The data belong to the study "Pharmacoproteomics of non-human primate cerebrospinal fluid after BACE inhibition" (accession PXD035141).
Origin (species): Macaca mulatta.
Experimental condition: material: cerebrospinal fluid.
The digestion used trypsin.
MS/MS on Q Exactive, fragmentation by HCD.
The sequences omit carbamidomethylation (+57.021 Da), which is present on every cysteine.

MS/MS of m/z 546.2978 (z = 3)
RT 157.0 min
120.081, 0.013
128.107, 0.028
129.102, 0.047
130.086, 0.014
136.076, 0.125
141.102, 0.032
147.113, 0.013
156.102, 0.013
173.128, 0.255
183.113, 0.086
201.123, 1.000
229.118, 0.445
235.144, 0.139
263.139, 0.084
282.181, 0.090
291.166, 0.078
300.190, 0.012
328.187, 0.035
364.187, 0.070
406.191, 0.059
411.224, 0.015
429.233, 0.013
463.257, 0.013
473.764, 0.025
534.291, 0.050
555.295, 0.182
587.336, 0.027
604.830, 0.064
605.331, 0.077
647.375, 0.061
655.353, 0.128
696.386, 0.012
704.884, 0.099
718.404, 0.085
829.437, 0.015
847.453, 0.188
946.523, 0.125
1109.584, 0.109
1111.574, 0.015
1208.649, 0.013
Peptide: DLVTVYVEALKDSGK
Probability: 99%
Modifications: none
Precursor mass error: -0.2 ppm
Bond coverage: 12 of 14
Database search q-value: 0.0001
Source protein: Apolipoprotein A-I (APOA1, F7FQM7)
Location: 37-51
Protein's organism: Macaca mulatta
Precursor neutral mass: 1635.872 Da
Order not shown by the fragments: D1-L2, S13-G14
Fragment annotation:
201.12	a2
229.12	b2
847.45	y8
555.30	y10 2+
235.14	VY-CO internal
655.35	y12 2+
136.08	imm(Y)
946.52	y9
1109.58	y10
704.88	y13 2+
718.40	y7
263.14	VY internal
291.17	y3
605.33	y11 2+ isotope
364.19	TVY internal
604.83	y11 2+
647.38	y6
406.19	y4
534.29	y5
129.10	y1-H2O
328.19	b3
473.76	y9 2+
411.22	b4-H2O
829.44	y8-H2O
130.09	y1-NH3
1208.65	y11
429.23	b4
463.26	VTVY internal
147.11	y1
300.19	a3